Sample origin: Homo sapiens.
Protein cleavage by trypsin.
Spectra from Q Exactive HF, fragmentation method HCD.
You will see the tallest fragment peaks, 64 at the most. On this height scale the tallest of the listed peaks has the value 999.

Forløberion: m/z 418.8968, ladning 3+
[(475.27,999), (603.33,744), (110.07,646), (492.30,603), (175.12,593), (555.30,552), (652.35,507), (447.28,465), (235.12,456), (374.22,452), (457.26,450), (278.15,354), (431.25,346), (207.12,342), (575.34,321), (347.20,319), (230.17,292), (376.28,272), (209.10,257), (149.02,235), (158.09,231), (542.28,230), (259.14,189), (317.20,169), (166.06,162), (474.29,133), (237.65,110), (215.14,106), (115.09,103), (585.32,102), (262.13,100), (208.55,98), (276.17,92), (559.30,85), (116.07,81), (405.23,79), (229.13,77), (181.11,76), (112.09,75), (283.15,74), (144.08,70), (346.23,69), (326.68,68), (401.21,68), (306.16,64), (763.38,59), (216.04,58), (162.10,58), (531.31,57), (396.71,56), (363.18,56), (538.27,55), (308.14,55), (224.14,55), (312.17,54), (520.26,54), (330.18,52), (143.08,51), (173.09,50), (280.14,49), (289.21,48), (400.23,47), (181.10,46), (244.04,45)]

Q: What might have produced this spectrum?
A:
1. [TMT6plex]-SGTQPHAATR [near certain, 99%]

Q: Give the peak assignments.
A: 175.12 (y1), 276.17 (y2), 347.20 (y3), 555.30 (y5), 278.15 (y5²⁺), 652.35 (y6), 326.68 (y6²⁺), 317.20 (b1), 374.22 (b2), 475.27 (b3), 603.33 (b4), 158.09 (y1-NH3), 259.14 (y2-NH3), 330.18 (y3-NH3), 400.23 (y4-H2O), 401.21 (y4-NH3), 538.27 (y5-NH3), 763.38 (y7-NH3), 457.26 (b3-H2O), 585.32 (b4-H2O), 289.21 (a1), 346.23 (a2), 447.28 (a3), 575.34 (a4), 115.09 (internal AA-CO), 143.08 (internal AA), 173.09 (internal AT), 181.11 (internal HA-CO), 207.12 (internal PH-CO), 209.10 (internal HA), 235.12 (internal PH), 280.14 (internal HAA), 306.16 (internal PHA), 363.18 (internal QPH), 110.07 (imm H), 112.09 (imm R-NH3), 230.17 (whole tag)

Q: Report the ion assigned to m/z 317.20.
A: Assignment for m/z 317.20: b1, i.e. the first residue (S), charge 1+.